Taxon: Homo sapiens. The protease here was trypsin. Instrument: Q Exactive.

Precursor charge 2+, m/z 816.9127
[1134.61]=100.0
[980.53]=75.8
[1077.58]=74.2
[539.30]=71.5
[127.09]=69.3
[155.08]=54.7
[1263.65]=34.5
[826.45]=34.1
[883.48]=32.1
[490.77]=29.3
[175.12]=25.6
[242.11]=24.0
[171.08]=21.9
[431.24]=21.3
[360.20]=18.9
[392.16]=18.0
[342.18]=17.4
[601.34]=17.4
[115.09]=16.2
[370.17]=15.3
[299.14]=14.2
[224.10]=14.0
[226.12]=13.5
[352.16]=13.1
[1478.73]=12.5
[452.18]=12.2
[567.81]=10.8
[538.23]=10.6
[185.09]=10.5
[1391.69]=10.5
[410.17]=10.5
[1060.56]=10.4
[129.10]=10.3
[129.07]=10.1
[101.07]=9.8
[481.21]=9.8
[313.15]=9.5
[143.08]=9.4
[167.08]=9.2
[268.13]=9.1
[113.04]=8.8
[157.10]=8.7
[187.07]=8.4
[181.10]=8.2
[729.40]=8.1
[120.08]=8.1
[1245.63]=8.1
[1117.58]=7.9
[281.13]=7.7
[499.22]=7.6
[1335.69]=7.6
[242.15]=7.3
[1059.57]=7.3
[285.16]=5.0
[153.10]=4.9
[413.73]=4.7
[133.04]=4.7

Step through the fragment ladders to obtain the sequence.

Since the precursor at m/z 816.9127 has charge 2+, its neutral mass is 1631.811 Da.

y ladder, starting at 19.018 for water plus a proton, read from the C-terminus:
y1 175.12: +156.10 = R
y3 360.20: +185.08 = a mass that would fit A + N, or G + Q
y4 431.24: +71.04 = A
y6 601.34: +170.10 = a mass that would fit A + V, or G + L/I
y7 729.40: +128.06 = Q
y8 826.45: +97.05 = P
y9 883.48: +57.03 = G
y10 980.53: +97.05 = P
y11 1077.58: +97.05 = P
y12 1134.61: +57.03 = G
y13 1263.65: +129.04 = E
y 1478.73: +215.08 = a mass that would fit N + T, or Q + S
Going from the last y ion to the whole peptide (MH+): 154.09 = a mass that would fit G + P

b series, reading in from the N-terminus, initial value a proton (1.007):
b2 155.08: +154.07 = a mass that would fit G + P
b3 242.11: +87.03 = S
b4 299.14: +57.03 = G
b5 370.17: +71.03 = A
b6 499.22: +129.05 = E

What the steps support is <gap 154.07>SGAEGPPGPQ<gap 170.10>A<gap 185.08>R; they leave the rest open.

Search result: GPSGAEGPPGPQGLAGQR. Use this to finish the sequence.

154.07 Da is GP, whose residues add up to 154.074.
170.10 Da is GL, whose residues add up to 170.106.
185.08 Da is GQ, whose residues add up to 185.080.
The peptide's calculated mass is 1631.802 Da.

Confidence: 0.99
Fragment assignments: imm Q = 101.07, a2 = 127.09, internal GA = 129.07, b2 = 155.08, internal PS-CO = 157.10, internal PS-H2O = 167.08, y1 = 175.12, internal PS = 185.09, internal EG = 187.07, b3-H2O = 224.10, internal PQ = 226.12, b3 = 242.11, internal GLA = 242.15, b4-H2O = 281.13, b4 = 299.14, internal PSGA = 313.15, a5 = 342.18, b5-H2O = 352.16, y3 = 360.20, b5 = 370.17, y4 = 431.24, b6-H2O = 481.21, y10++ = 490.77, b6 = 499.22, b7-H2O = 538.23, y11++ = 539.30, y12++ = 567.81, y6 = 601.34, y7 = 729.40, y8 = 826.45, y9 = 883.48, y10 = 980.53, y11-NH3 = 1060.56, y11 = 1077.58, y12-NH3 = 1117.58, y12 = 1134.61, y13-H2O = 1245.63, y13 = 1263.65, y16 = 1478.73